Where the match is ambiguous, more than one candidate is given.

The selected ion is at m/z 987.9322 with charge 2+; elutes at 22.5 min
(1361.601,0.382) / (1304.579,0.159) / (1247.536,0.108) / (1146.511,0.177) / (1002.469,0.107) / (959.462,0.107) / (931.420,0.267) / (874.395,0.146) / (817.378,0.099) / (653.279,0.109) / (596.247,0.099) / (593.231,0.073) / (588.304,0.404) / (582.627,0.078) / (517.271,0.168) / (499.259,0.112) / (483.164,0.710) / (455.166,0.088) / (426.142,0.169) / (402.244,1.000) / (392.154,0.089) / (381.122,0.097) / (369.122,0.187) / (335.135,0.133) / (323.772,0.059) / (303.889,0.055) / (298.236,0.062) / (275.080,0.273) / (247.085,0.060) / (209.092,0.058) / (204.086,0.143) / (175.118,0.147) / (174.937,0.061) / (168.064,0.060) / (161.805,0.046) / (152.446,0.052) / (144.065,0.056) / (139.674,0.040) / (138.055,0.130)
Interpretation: EPC(cam)GGLGGTGSAGGGGDAN(deam)GGLR
Est. probability: 99%
Other contenders: none found
Theoretical neutral mass: 1973.8497 Da; Error: +0.1 ppm; Bonds covered: 10 of 22; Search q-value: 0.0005; From protein: Hyaluronan and proteoglycan link protein 4 (HAPLN4, Q86UW8); Protein positions: 228-250; Taxon: Homo sapiens
Peak labels: 402.244 y4, 483.164 b5-H2O, 588.304 y6, 1361.601 y17, 275.080 C(cam)GG internal, 931.420 y11, 369.122 b3-H2O, 1146.511 y14, 426.142 b4-H2O, 517.271 y5, 1304.579 y16, 175.118 y1, 874.395 y10, 817.378 y9, 596.247 b6-H2O, 209.092 b2-H2O

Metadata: The sample analysed here came from Homo sapiens. Digestion was done with trypsin. Fragmentation was carried out by HCD, with Q Exactive as the instrument.